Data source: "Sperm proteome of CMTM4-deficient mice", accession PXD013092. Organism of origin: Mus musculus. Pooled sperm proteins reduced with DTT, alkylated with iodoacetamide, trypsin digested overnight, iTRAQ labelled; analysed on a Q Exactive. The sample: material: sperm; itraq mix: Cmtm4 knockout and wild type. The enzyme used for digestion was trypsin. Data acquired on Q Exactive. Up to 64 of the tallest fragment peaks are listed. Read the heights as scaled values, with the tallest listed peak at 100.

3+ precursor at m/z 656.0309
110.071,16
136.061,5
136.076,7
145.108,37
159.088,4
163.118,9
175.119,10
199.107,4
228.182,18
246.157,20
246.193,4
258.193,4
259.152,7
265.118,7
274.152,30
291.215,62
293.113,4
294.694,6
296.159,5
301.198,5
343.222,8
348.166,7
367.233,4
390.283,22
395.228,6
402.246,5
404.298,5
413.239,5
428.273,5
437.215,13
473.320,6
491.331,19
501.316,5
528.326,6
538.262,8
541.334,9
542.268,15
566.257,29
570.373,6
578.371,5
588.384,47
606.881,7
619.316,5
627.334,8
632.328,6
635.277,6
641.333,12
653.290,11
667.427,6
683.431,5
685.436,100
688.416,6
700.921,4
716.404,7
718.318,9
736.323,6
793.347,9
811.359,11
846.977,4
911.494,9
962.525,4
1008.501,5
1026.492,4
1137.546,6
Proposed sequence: [iTRAQ4plex]-EYESTGPTK[iTRAQ4plex]PPTVK[iTRAQ4plex], confident
Elemental formula: C80[13C]9H144N19[15N]3O27
Theoretical neutral mass: 1965.0784 Da
Mass error: -3.8 ppm
Intensity explained: 72%
Bond coverage: 11 of 13
Protein match: Inactive ribonuclease-like protein 9 (Rnase9, P60154)
Taxon: Mus musculus
Neutral mass: 1965.071 Da
Fragment annotation: 291.22 y1; 390.28 y2; 491.33 y3; 588.38 y4; 294.69 y4^2; 685.44 y5; 343.22 y5^2; 578.37 y8^2; 606.88 y9^2; 700.92 y11^2; 846.98 y13^2; 274.15 b1; 437.22 b2; 566.26 b3; 653.29 b4; 811.36 b6; 641.33 b9^2; 473.32 y3-18; 570.37 y4-18; 667.43 y5-18; 635.28 b4-18; 736.32 b5-18; 793.35 b6-18; 632.33 b9-18^2; 246.16 a1; 538.26 a3; 199.11 int. PT; 265.12 int. YE-28; 293.11 int. YE; 296.16 int. PPT; 395.23 int. PPTV; 528.33 int. GPTK[iTRAQ4plex]; 136.08 imm Y; 145.11 intact tag